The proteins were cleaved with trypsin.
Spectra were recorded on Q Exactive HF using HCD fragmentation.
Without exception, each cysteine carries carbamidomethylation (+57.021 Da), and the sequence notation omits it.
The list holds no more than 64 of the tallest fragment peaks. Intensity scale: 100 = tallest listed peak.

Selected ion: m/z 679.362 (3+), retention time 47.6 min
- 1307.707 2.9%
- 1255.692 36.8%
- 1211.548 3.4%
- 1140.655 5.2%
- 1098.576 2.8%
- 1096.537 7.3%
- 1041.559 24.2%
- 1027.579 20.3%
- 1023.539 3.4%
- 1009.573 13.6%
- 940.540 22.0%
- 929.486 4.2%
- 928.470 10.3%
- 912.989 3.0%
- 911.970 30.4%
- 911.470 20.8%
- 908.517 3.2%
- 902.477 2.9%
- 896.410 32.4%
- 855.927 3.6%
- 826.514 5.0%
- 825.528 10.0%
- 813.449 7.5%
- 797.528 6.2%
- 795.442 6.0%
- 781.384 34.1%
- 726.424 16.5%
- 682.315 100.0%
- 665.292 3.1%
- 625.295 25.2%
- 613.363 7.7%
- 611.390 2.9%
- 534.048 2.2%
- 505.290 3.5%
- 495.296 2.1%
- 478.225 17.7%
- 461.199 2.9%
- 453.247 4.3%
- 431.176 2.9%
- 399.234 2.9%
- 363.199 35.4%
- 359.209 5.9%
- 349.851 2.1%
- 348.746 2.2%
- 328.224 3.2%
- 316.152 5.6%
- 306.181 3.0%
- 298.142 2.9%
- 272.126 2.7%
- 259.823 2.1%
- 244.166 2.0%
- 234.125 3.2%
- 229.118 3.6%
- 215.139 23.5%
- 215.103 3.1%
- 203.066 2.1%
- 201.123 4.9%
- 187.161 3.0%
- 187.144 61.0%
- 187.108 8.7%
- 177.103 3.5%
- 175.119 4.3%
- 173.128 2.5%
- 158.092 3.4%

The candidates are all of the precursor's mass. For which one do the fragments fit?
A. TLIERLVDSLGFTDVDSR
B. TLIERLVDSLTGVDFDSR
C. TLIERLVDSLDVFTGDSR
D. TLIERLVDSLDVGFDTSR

TLIERLVDSLDVGFDTSR, listed as D.

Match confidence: 99%
Interpreted peaks:
* 158.092 = y1-17
* 173.128 = int SL-28
* 175.119 = y1
* 187.108 = int VD-28
* 187.144 = a2
* 201.123 = int SL
* 203.066 = int DS
* 215.103 = int VD
* 215.139 = b2
* 229.118 = int LD
* 272.126 = int DVG
* 298.142 = int DSL-18
* 316.152 = int DSL
* 328.224 = b3
* 363.199 = y3
* 399.234 = int IER
* 431.176 = int DSLD
* 461.199 = y4-17
* 478.225 = y4
* 505.290 = b9-18(2+)
* 613.363 = b5
* 625.295 = y5
* 665.292 = y6-17
* 682.315 = y6
* 781.384 = y7
* 896.410 = y8
* 911.470 = y16(2+)
* 911.970 = y16(2+) iso1
* 940.540 = b8
* 1009.573 = b9-18
* 1027.579 = b9
* 1096.537 = y10
* 1140.655 = b10
* 1211.548 = y11
* 1255.692 = b11